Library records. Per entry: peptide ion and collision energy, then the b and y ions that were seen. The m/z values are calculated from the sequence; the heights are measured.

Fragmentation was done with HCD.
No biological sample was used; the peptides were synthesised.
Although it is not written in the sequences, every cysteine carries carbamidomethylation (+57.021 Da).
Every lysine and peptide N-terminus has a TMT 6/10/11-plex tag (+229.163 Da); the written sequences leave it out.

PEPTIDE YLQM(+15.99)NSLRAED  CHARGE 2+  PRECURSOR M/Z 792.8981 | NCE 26
-----
#1 393.234, 26 <b1>
#2 490.226, 5 <y4>
#3 506.318, 20 <b2>
#4 603.310, 5 <y5>
#5 626.339, 31 <b8 2+>
#6 634.376, 15 <b3>
#7 661.858, 8 <b9 2+>
#8 690.342, 6 <y6>
#9 726.379, 100 <b10 2+>
#10 781.412, 5 <b4>
#11 804.385, 8 <y7>
#12 895.455, 5 <b5>
#13 951.420, 6 <y8>
#14 982.487, 5 <b6>
#15 1079.479, 9 <y9>
#16 1095.571, 7 <b7>
#17 1192.563, 20 <y10>
-----

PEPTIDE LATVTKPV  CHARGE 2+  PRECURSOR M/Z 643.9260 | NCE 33
-----
#1 118.086, 3 <y1>
#2 215.139, 7 <y2>
#3 343.254, 35 <b1>
#4 414.291, 27 <b2>
#5 515.339, 9 <b3>
#6 536.860, 100 <b6 2+>
#7 572.397, 7 <y3>
#8 585.387, 22 <b7 2+>
#9 614.407, 11 <b4>
#10 673.445, 12 <y4>
#11 715.455, 8 <b5>
#12 772.513, 6 <y5>
#13 873.561, 12 <y6>
#14 944.598, 24 <y7>
-----

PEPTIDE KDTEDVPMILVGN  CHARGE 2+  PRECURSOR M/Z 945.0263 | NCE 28
-----
#1 133.061, 2 <y1>
#2 190.082, 2 <y2>
#3 289.151, 3 <y3>
#4 402.235, 4 <y4>
#5 515.319, 2 <y5>
#6 573.824, 11 <b6 2+>
#7 622.350, 5 <b7 2+>
#8 687.871, 33 <b8 2+>
#9 702.455, 3 <b2>
#10 743.412, 6 <y7>
#11 744.413, 75 <b9 2+>
#12 800.955, 100 <b10 2+>
#13 842.480, 2 <y8>
#14 850.489, 38 <b11 2+>
#15 879.000, 14 <b12 2+>
#16 1047.572, 6 <b5>
#17 1146.641, 15 <b6>
#18 1374.734, 3 <b8>
#19 1487.818, 4 <b9>
#20 1600.902, 1 <b10>
-----